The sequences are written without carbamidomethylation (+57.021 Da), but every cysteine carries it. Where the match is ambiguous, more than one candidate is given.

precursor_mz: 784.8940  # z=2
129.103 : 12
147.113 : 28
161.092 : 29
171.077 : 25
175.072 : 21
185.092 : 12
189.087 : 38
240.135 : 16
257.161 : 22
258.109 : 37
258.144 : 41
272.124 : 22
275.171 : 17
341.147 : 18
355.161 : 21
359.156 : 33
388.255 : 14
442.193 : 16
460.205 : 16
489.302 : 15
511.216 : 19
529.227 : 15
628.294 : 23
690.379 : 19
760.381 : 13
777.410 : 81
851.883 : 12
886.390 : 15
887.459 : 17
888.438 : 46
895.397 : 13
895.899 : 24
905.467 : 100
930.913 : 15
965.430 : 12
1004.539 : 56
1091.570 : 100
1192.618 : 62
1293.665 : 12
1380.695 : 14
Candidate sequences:
* TSSTTSVQSSNTLQK [confident, 99%]
Modified residues: none | Elemental formula: C62H109N19O28 | Precursor error: +2.9 ppm | Matched intensity: 77% | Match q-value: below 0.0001 | From protein: Titin isoform X1 (LOC113495447, A0A7E5VNR1) | Species: Trichoplusia ni | Neutral mass: 1567.773 Da | Residues the ladder does not order: T1-S2, S10-N11
Identified fragments: y1 +K = 147.113 | y2 +Q = 275.171 | y3 +L = 388.255 | y4 +T = 489.302 | y6 +SN = 690.379 | y7 +S = 777.410 | y8 +Q = 905.467 | y9 +V = 1004.539 | y10 +S = 1091.570 | y11 +T = 1192.618 | y12 +T = 1293.665 | y13 +S = 1380.695 | b2 +TS = 189.087 | y1-H2O = 129.103 | y2-H2O = 257.161 | y2-NH3 = 258.144 | y7-NH3 = 760.381 | y8-H2O = 887.459 | y8-NH3 = 888.438 | b2-H2O = 171.077 | b3-H2O = 258.109 | b4-H2O = 359.156 | b5-H2O = 460.205 | a2 = 161.092 | int(SS) = 175.072

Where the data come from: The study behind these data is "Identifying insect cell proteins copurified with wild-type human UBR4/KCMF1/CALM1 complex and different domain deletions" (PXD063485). Sample from Trichoplusia ni. Sample details: strain: High Five cells; material: purified recombinant human UBR4/KCMF1/CALM1 complex with copurified insect proteins; extract: HisTrap affinity and size-exclusion purification. The digestion used trypsin. Which instrument and fragmentation? Orbitrap Exploris 480 and HCD.